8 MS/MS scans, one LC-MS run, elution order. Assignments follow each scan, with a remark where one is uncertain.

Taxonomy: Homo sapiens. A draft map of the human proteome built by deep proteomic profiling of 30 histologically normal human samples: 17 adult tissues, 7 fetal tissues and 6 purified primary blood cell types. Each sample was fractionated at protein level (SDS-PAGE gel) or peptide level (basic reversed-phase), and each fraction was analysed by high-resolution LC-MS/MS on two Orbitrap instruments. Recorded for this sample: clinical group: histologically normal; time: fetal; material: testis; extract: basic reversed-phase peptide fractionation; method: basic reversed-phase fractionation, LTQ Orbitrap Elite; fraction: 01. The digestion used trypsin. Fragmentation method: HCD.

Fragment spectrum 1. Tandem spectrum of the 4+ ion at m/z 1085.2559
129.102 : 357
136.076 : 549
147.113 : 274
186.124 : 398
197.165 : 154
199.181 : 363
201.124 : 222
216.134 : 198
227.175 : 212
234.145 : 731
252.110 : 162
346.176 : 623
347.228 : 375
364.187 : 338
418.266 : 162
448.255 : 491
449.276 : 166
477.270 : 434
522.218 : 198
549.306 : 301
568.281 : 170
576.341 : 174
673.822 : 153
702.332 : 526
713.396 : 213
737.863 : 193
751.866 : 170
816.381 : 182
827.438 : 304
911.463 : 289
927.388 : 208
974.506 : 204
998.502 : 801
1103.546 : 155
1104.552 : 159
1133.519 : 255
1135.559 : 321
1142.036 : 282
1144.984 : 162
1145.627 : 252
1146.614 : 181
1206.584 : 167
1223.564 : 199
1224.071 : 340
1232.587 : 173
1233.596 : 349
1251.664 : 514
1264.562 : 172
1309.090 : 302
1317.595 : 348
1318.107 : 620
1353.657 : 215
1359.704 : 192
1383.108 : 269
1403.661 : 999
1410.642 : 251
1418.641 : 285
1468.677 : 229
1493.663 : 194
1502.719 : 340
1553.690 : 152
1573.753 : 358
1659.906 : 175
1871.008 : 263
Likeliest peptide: VTYLVHNFEEGGGVAMGMYNQDKSIEDFAHSSFQMALSK
How sure: secure, 99%
Runners-up: nothing close
Theoretical neutral mass: 4336.9868 Da | Error: +1.8 ppm
Assignments:
129.102 : 357 y1-H2O
136.076 : 549 Y immonium
147.113 : 274 y1
186.124 : 398 unknown
197.165 : 154 unknown
199.181 : 363 unknown
201.124 : 222 b2
216.134 : 198 y2-H2O
227.175 : 212 unknown
234.145 : 731 y2
252.110 : 162 internal-HN
346.176 : 623 b3-H2O
347.228 : 375 y3
364.187 : 338 b3
418.266 : 162 y4
448.255 : 491 unknown
449.276 : 166 a4
477.270 : 434 b4
522.218 : 198 unknown
549.306 : 301 y5
568.281 : 170 y10^2+
576.341 : 174 b5
673.822 : 153 b12^2+
702.332 : 526 b13^2+
713.396 : 213 b6
737.863 : 193 unknown
751.866 : 170 b14^2+
816.381 : 182 unknown
827.438 : 304 b7
911.463 : 289 y8
927.388 : 208 unknown
974.506 : 204 b8
998.502 : 801 y9
1103.546 : 155 b9
1104.552 : 159 b9 13C
1133.519 : 255 y20-NH3^2+
1135.559 : 321 y10
1142.036 : 282 y20^2+
1144.984 : 162 unknown
1145.627 : 252 unknown
1146.614 : 181 unknown
1206.584 : 167 y11
1223.564 : 199 y21^2+
1224.071 : 340 y21^2+ 13C
1232.587 : 173 b10
1233.596 : 349 unknown
1251.664 : 514 unknown
1264.562 : 172 unknown
1309.090 : 302 y23-NH3^2+
1317.595 : 348 y23^2+
1318.107 : 620 y23^2+ 13C
1353.657 : 215 y12
1359.704 : 192 unknown
1383.108 : 269 y24^2+
1403.661 : 999 b13
1410.642 : 251 unknown
1418.641 : 285 y25^2+
1468.677 : 229 y13
1493.663 : 194 unknown
1502.719 : 340 b14
1553.690 : 152 y29^2+
1573.753 : 358 b15
1659.906 : 175 unknown
1871.008 : 263 unknown

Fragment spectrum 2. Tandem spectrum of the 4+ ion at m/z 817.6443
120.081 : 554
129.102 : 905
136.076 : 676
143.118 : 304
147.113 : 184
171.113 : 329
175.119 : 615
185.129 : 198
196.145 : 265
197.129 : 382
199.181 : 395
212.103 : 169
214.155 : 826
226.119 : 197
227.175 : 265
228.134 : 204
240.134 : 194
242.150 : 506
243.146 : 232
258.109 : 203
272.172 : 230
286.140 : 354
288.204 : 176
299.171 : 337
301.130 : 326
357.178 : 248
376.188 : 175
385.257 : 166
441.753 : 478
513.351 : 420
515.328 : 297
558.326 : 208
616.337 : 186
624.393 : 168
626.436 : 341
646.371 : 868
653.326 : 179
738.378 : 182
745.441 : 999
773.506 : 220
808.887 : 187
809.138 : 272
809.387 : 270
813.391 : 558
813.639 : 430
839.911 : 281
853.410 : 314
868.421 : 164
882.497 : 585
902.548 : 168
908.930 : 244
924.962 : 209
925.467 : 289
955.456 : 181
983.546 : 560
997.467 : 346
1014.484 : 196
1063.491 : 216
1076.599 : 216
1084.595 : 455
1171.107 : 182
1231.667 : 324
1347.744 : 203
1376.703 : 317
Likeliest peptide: QIYHTELEKYEQAC[+57.0215]NEFTTHVMNLLR
How sure: secure, 99%
Runners-up: nothing close
Theoretical neutral mass: 3266.5489 Da | Error: -0.2 ppm
Assignments:
120.081 : 554 F immonium
129.102 : 905 unknown
136.076 : 676 Y immonium
143.118 : 304 unknown
147.113 : 184 unknown
171.113 : 329 unknown
175.119 : 615 y1
185.129 : 198 unknown
196.145 : 265 unknown
197.129 : 382 unknown
199.181 : 395 internal-LL-CO
212.103 : 169 unknown
214.155 : 826 a2
226.119 : 197 unknown
227.175 : 265 internal-LL
228.134 : 204 internal-NL
240.134 : 194 unknown
242.150 : 506 b2
243.146 : 232 unknown
258.109 : 203 internal-EQ
272.172 : 230 unknown
286.140 : 354 unknown
288.204 : 176 y2
299.171 : 337 unknown
301.130 : 326 internal-YH
357.178 : 248 unknown
376.188 : 175 unknown
385.257 : 166 unknown
441.753 : 478 y7^2+
513.351 : 420 unknown
515.328 : 297 y4
558.326 : 208 unknown
616.337 : 186 y10^2+
624.393 : 168 unknown
626.436 : 341 unknown
646.371 : 868 y5
653.326 : 179 b10^2+
738.378 : 182 unknown
745.441 : 999 y6
773.506 : 220 unknown
808.887 : 187 b13-NH3^2+
809.138 : 272 unknown
809.387 : 270 y13-NH3^2+
813.391 : 558 p-NH3^4+
813.639 : 430 p-NH3^4+ 13C
839.911 : 281 unknown
853.410 : 314 y14^2+
868.421 : 164 b7-NH3
882.497 : 585 y7
902.548 : 168 unknown
908.930 : 244 y15-NH3^2+
924.962 : 209 unknown
925.467 : 289 unknown
955.456 : 181 unknown
983.546 : 560 y8
997.467 : 346 b8-NH3
1014.484 : 196 b8
1063.491 : 216 y17^2+
1076.599 : 216 unknown
1084.595 : 455 y9
1171.107 : 182 unknown
1231.667 : 324 y10
1347.744 : 203 unknown
1376.703 : 317 unknown

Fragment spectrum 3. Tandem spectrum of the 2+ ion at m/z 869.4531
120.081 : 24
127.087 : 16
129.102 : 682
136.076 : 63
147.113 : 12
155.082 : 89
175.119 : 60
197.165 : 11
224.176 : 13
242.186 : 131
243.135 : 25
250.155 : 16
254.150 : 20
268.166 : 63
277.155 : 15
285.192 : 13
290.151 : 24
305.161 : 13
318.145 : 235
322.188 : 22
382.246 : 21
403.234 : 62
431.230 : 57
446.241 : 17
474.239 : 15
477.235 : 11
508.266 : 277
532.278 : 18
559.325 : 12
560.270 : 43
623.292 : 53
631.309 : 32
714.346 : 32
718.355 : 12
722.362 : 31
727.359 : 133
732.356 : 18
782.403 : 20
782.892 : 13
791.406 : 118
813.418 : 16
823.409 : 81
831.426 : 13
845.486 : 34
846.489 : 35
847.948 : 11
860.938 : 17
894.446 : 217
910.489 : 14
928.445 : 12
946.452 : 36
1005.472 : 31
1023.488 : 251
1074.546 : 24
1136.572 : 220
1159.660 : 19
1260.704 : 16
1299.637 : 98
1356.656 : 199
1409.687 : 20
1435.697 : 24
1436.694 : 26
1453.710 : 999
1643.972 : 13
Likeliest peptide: [+43.0058]-LKPGYLEATVDWFR
How sure: secure, 99%
Runners-up: nothing close
Theoretical neutral mass: 1736.8886 Da | Error: +1.7 ppm
Assignments:
120.081 : 24 F immonium
127.087 : 16 internal-PG-CO
129.102 : 682 a1
136.076 : 63 Y immonium
147.113 : 12 unknown
155.082 : 89 internal-PG
175.119 : 60 y1
197.165 : 11 unknown
224.176 : 13 unknown
242.186 : 131 unknown
243.135 : 25 internal-LE
250.155 : 16 unknown
254.150 : 20 unknown
268.166 : 63 b2-NH3
277.155 : 15 internal-YL
285.192 : 13 b2
290.151 : 24 unknown
305.161 : 13 y2-NH3
318.145 : 235 internal-PGY
322.188 : 22 y2
382.246 : 21 b3
403.234 : 62 unknown
431.230 : 57 internal-PGYL
446.241 : 17 internal-KPGY
474.239 : 15 unknown
477.235 : 11 internal-YLEA
508.266 : 277 y3
532.278 : 18 unknown
559.325 : 12 unknown
560.270 : 43 internal-PGYLE
623.292 : 53 y4
631.309 : 32 internal-PGYLEA
714.346 : 32 unknown
718.355 : 12 y12-H2O^2+
722.362 : 31 y5
727.359 : 133 y12^2+
732.356 : 18 unknown
782.403 : 20 unknown
782.892 : 13 y13-NH3^2+
791.406 : 118 y13^2+
813.418 : 16 unknown
823.409 : 81 y6
831.426 : 13 unknown
845.486 : 34 unknown
846.489 : 35 unknown
847.948 : 11 unknown
860.938 : 17 p-NH3^2+
894.446 : 217 y7
910.489 : 14 unknown
928.445 : 12 unknown
946.452 : 36 unknown
1005.472 : 31 y8-H2O
1023.488 : 251 y8
1074.546 : 24 unknown
1136.572 : 220 y9
1159.660 : 19 unknown
1260.704 : 16 unknown
1299.637 : 98 y10
1356.656 : 199 y11
1409.687 : 20 unknown
1435.697 : 24 y12-H2O
1436.694 : 26 y12-NH3
1453.710 : 999 y12
1643.972 : 13 unknown

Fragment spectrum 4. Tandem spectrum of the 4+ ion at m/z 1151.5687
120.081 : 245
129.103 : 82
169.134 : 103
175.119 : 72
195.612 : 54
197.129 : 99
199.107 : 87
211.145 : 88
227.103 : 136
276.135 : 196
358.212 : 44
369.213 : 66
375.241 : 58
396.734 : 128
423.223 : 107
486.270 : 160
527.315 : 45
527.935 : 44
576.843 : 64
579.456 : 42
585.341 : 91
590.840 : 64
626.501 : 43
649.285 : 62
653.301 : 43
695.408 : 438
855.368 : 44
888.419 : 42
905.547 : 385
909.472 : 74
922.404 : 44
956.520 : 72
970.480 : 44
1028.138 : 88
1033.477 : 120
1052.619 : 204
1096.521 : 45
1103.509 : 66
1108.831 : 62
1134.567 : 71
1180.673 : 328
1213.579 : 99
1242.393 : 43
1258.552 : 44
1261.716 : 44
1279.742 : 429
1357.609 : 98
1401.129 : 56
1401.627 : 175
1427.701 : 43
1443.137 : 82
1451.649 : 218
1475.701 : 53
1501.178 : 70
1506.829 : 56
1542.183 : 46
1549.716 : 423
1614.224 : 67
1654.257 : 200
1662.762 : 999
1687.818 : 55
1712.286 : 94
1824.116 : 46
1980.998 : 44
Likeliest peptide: KPTPASIPLFQVPEPVTSC[+57.0215]EAYEEDRETFMNKFIYEIAR
How sure: probable, 90%
Runners-up: nothing close
Theoretical neutral mass: 4602.2451 Da | Error: +0.1 ppm
Assignments:
120.081 : 245 F immonium
129.103 : 82 unknown
169.134 : 103 internal-VP-CO
175.119 : 72 y1
195.612 : 54 unknown
197.129 : 99 internal-VP
199.107 : 87 internal-PT
211.145 : 88 internal-IP
227.103 : 136 internal-PE
276.135 : 196 internal-FQ
358.212 : 44 internal-PLF
369.213 : 66 internal-PASI
375.241 : 58 unknown
396.734 : 128 b8^2+
423.223 : 107 internal-VPEP
486.270 : 160 internal-PLFQ
527.315 : 45 unknown
527.935 : 44 unknown
576.843 : 64 unknown
579.456 : 42 unknown
585.341 : 91 internal-PLFQV
590.840 : 64 b11^2+
626.501 : 43 unknown
649.285 : 62 unknown
653.301 : 43 unknown
695.408 : 438 b7
855.368 : 44 unknown
888.419 : 42 unknown
905.547 : 385 b9
909.472 : 74 y14^2+
922.404 : 44 unknown
956.520 : 72 unknown
970.480 : 44 unknown
1028.138 : 88 unknown
1033.477 : 120 y25^3+
1052.619 : 204 b10
1096.521 : 45 unknown
1103.509 : 66 unknown
1108.831 : 62 unknown
1134.567 : 71 unknown
1180.673 : 328 b11
1213.579 : 99 unknown
1242.393 : 43 unknown
1258.552 : 44 unknown
1261.716 : 44 b12-H2O
1279.742 : 429 b12
1357.609 : 98 y21^2+
1401.129 : 56 y22^2+
1401.627 : 175 y22^2+ 13C
1427.701 : 43 unknown
1443.137 : 82 y23-NH3^2+
1451.649 : 218 y23^2+
1475.701 : 53 unknown
1501.178 : 70 y24^2+
1506.829 : 56 unknown
1542.183 : 46 unknown
1549.716 : 423 y25^2+
1614.224 : 67 y26^2+
1654.257 : 200 y27-NH3^2+
1662.762 : 999 y27^2+
1687.818 : 55 unknown
1712.286 : 94 y28^2+
1824.116 : 46 unknown
1980.998 : 44 unknown

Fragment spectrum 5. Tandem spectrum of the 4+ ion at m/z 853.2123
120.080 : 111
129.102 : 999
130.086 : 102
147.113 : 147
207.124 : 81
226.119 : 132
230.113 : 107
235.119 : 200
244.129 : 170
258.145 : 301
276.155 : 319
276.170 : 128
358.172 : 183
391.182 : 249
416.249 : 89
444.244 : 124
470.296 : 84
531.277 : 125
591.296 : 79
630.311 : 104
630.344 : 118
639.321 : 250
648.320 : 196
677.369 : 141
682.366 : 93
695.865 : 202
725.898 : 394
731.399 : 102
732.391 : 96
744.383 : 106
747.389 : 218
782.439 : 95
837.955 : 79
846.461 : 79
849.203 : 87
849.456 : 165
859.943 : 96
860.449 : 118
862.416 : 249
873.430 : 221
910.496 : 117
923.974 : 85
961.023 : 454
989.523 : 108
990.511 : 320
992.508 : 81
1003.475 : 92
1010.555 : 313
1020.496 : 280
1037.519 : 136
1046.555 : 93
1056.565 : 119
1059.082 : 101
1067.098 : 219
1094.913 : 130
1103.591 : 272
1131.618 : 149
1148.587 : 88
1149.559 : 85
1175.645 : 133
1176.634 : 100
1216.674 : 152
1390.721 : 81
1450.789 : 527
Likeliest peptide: KDSLSVNEFKELVTQQLPHLLKDVGSLDEK
How sure: secure, 99%
Runners-up: nothing close
Theoretical neutral mass: 3408.8141 Da | Error: +1.8 ppm
Assignments:
120.080 : 111 F immonium
129.102 : 999 y1-H2O
130.086 : 102 y1-NH3
147.113 : 147 y1
207.124 : 81 internal-PH-CO
226.119 : 132 b2-H2O
230.113 : 107 internal-TQ
235.119 : 200 internal-PH
244.129 : 170 b2
258.145 : 301 y2-H2O
276.155 : 319 y2
276.170 : 128 internal-FK
358.172 : 183 internal-TQQ
391.182 : 249 y3
416.249 : 89 a4
444.244 : 124 b4
470.296 : 84 internal-KELV
531.277 : 125 b5
591.296 : 79 y5
630.311 : 104 y6-H2O
630.344 : 118 b6
639.321 : 250 b11^2+
648.320 : 196 y6
677.369 : 141 y12^2+
682.366 : 93 unknown
695.865 : 202 b12^2+
725.898 : 394 y13^2+
731.399 : 102 unknown
732.391 : 96 unknown
744.383 : 106 b7
747.389 : 218 y7
782.439 : 95 y14^2+
837.955 : 79 y15-NH3^2+
846.461 : 79 y15^2+
849.203 : 87 unknown
849.456 : 165 unknown
859.943 : 96 b15^2+
860.449 : 118 b15^2+ 13C
862.416 : 249 y8
873.430 : 221 b8
910.496 : 117 y16^2+
923.974 : 85 b16^2+
961.023 : 454 y17^2+
989.523 : 108 y26^3+
990.511 : 320 y9
992.508 : 81 a9
1003.475 : 92 b9-NH3
1010.555 : 313 y18^2+
1020.496 : 280 b9
1037.519 : 136 unknown
1046.555 : 93 unknown
1056.565 : 119 unknown
1059.082 : 101 unknown
1067.098 : 219 y19^2+
1094.913 : 130 unknown
1103.591 : 272 y10
1131.618 : 149 y20^2+
1148.587 : 88 b10
1149.559 : 85 unknown
1175.645 : 133 unknown
1176.634 : 100 unknown
1216.674 : 152 y11
1390.721 : 81 b12
1450.789 : 527 y13

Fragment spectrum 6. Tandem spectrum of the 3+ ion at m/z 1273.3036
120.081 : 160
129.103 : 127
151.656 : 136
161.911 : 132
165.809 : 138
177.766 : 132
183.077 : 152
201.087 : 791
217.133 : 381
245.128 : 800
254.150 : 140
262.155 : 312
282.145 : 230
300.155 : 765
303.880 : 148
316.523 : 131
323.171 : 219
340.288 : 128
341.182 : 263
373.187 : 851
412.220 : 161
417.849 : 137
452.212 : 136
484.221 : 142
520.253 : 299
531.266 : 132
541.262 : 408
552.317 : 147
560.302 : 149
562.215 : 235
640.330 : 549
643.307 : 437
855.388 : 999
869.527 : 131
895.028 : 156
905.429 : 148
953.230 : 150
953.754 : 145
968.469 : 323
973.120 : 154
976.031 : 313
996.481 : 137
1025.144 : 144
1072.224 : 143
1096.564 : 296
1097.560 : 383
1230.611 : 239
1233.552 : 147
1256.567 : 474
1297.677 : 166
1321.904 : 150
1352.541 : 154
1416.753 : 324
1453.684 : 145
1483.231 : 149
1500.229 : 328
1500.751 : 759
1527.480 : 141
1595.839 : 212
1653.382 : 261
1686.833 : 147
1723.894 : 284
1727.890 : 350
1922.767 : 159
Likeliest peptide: EAVFPFQPGSVAEVC[+57.0215]ITFDQAN[+0.9840]LTVKLPDGYEFK
How sure: uncertain, 60%
Runners-up: EAVFPFQPGSVAEVC[+57.0215]ITFDQANLTVKLPDGYEFK isolated at M+1 [outside chance, 20%]; EAVFPFQPGSVAEVC[+57.0215]ITFDQ[+0.9840]ANLTVKLPDGYEFK [outside chance, 10%]
Assignments under the best match:
120.081 : 160 F immonium
129.103 : 127 y1-H2O
151.656 : 136 unknown
161.911 : 132 unknown
165.809 : 138 unknown
177.766 : 132 unknown
183.077 : 152 b2-H2O
201.087 : 791 b2
217.133 : 381 unknown
245.128 : 800 unknown
254.150 : 140 unknown
262.155 : 312 unknown
282.145 : 230 b3-H2O
300.155 : 765 b3
303.880 : 148 unknown
316.523 : 131 unknown
323.171 : 219 unknown
340.288 : 128 unknown
341.182 : 263 internal-PGSV
373.187 : 851 internal-PFQ
412.220 : 161 internal-PGSVA
417.849 : 137 unknown
452.212 : 136 unknown
484.221 : 142 unknown
520.253 : 299 internal-FPFQ
531.266 : 132 unknown
541.262 : 408 internal-PGSVAE
552.317 : 147 unknown
560.302 : 149 unknown
562.215 : 235 internal-PDGYE
640.330 : 549 y11-NH3^2+
643.307 : 437 y5
855.388 : 999 y7
869.527 : 131 unknown
895.028 : 156 unknown
905.429 : 148 unknown
953.230 : 150 unknown
953.754 : 145 unknown
968.469 : 323 y8
973.120 : 154 unknown
976.031 : 313 unknown
996.481 : 137 unknown
1025.144 : 144 unknown
1072.224 : 143 unknown
1096.564 : 296 y9
1097.560 : 383 y9 13C
1230.611 : 239 b12
1233.552 : 147 unknown
1256.567 : 474 unknown
1297.677 : 166 unknown
1321.904 : 150 unknown
1352.541 : 154 unknown
1416.753 : 324 unknown
1453.684 : 145 unknown
1483.231 : 149 unknown
1500.229 : 328 y27^2+
1500.751 : 759 unknown
1527.480 : 141 unknown
1595.839 : 212 y14
1653.382 : 261 unknown
1686.833 : 147 unknown
1723.894 : 284 y15
1727.890 : 350 unknown
1922.767 : 159 unknown

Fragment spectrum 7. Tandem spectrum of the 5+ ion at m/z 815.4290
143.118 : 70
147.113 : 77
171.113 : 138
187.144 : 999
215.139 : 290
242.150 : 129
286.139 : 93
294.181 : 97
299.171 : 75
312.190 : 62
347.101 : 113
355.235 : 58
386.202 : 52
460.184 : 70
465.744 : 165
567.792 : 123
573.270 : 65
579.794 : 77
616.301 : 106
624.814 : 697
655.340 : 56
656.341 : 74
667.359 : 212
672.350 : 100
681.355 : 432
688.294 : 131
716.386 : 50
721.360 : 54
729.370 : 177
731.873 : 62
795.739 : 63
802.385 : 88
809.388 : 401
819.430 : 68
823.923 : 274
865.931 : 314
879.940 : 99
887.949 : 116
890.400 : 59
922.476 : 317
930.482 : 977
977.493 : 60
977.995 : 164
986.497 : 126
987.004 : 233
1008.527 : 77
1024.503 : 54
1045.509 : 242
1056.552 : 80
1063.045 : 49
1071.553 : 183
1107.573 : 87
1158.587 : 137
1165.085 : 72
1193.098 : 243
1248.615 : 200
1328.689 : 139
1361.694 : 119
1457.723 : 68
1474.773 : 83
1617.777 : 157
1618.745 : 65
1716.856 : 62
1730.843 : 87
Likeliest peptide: TLPTLQELHLSDNLLGDAGLQLLC[+57.0215]EGLLDPQC[+57.0215]RLEK
How sure: probable, 90%
Runners-up: nothing close
Theoretical neutral mass: 4072.0973 Da | Error: +2.8 ppm
Assignments:
143.118 : 70 internal-LG-CO
147.113 : 77 y1
171.113 : 138 internal-LG
187.144 : 999 a2
215.139 : 290 b2
242.150 : 129 internal-LQ
286.139 : 93 internal-LGD
294.181 : 97 b3-H2O
299.171 : 75 internal-GLQ
312.190 : 62 b3
347.101 : 113 internal-C[+57.0215]EG
355.235 : 58 internal-LQL
386.202 : 52 unknown
460.184 : 70 internal-LC[+57.0215]EG
465.744 : 165 y7^2+
567.792 : 123 unknown
573.270 : 65 unknown
579.794 : 77 y9^2+
616.301 : 106 unknown
624.814 : 697 unknown
655.340 : 56 unknown
656.341 : 74 y11-NH3^2+
667.359 : 212 unknown
672.350 : 100 unknown
681.355 : 432 unknown
688.294 : 131 unknown
716.386 : 50 unknown
721.360 : 54 unknown
729.370 : 177 y12^2+
731.873 : 62 b13^2+
795.739 : 63 y21^3+
802.385 : 88 unknown
809.388 : 401 y13^2+
819.430 : 68 unknown
823.923 : 274 unknown
865.931 : 314 y14^2+
879.940 : 99 unknown
887.949 : 116 unknown
890.400 : 59 unknown
922.476 : 317 y15^2+
930.482 : 977 y7
977.493 : 60 y16-H2O^2+
977.995 : 164 y16-NH3^2+
986.497 : 126 y16^2+
987.004 : 233 y16^2+ 13C
1008.527 : 77 unknown
1024.503 : 54 unknown
1045.509 : 242 y8
1056.552 : 80 unknown
1063.045 : 49 y18-NH3^2+
1071.553 : 183 y18^2+
1107.573 : 87 unknown
1158.587 : 137 y9
1165.085 : 72 unknown
1193.098 : 243 y21^2+
1248.615 : 200 unknown
1328.689 : 139 y11
1361.694 : 119 unknown
1457.723 : 68 y12
1474.773 : 83 unknown
1617.777 : 157 y13
1618.745 : 65 unknown
1716.856 : 62 unknown
1730.843 : 87 y14

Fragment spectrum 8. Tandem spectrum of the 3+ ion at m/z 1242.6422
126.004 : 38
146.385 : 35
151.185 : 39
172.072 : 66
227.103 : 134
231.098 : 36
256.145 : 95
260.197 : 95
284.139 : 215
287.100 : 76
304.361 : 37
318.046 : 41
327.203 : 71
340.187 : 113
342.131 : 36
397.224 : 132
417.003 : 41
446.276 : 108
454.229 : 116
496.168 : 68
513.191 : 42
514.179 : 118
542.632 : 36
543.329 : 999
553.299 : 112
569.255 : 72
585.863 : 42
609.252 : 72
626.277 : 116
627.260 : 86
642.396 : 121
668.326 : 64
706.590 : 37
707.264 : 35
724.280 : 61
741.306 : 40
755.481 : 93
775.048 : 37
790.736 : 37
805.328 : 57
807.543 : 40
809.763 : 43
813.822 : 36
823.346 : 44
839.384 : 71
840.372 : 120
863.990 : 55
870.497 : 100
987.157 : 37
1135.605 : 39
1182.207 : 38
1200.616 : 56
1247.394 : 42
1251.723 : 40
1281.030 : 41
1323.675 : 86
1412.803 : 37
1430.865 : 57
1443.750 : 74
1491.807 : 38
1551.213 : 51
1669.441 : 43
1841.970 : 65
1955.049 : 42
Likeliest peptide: NGDPELN[+0.9840]VIQNYNEGIIDNLSKDSLVDLVPWLK
How sure: uncertain, 55%
Runners-up: N[+0.9840]GDPELNVIQNYNEGIIDNLSKDSLVDLVPWLK [outside chance, 15%]; NGDPELNVIQNYNEGIIDNLSKDSLVDLVPWLK isolated at M+1 [outside chance, 15%]
Assignments under the best match:
126.004 : 38 unknown
146.385 : 35 unknown
151.185 : 39 unknown
172.072 : 66 b2
227.103 : 134 internal-PE
231.098 : 36 unknown
256.145 : 95 internal-PW-CO
260.197 : 95 y2
284.139 : 215 internal-PW
287.100 : 76 b3
304.361 : 37 unknown
318.046 : 41 unknown
327.203 : 71 unknown
340.187 : 113 internal-PEL
342.131 : 36 internal-DPE
397.224 : 132 internal-PWL
417.003 : 41 unknown
446.276 : 108 y3
454.229 : 116 unknown
496.168 : 68 b5-NH3
513.191 : 42 b5
514.179 : 118 unknown
542.632 : 36 unknown
543.329 : 999 y4
553.299 : 112 unknown
569.255 : 72 unknown
585.863 : 42 unknown
609.252 : 72 b6-NH3
626.277 : 116 b6
627.260 : 86 unknown
642.396 : 121 y5
668.326 : 64 unknown
706.590 : 37 unknown
707.264 : 35 unknown
724.280 : 61 b7-NH3
741.306 : 40 b7
755.481 : 93 y6
775.048 : 37 unknown
790.736 : 37 unknown
805.328 : 57 unknown
807.543 : 40 unknown
809.763 : 43 unknown
813.822 : 36 unknown
823.346 : 44 b8-NH3
839.384 : 71 unknown
840.372 : 120 b8
863.990 : 55 y15^2+
870.497 : 100 y7
987.157 : 37 unknown
1135.605 : 39 unknown
1182.207 : 38 unknown
1200.616 : 56 unknown
1247.394 : 42 unknown
1251.723 : 40 unknown
1281.030 : 41 unknown
1323.675 : 86 unknown
1412.803 : 37 y12
1430.865 : 57 unknown
1443.750 : 74 y25^2+
1491.807 : 38 unknown
1551.213 : 51 unknown
1669.441 : 43 unknown
1841.970 : 65 y16
1955.049 : 42 y17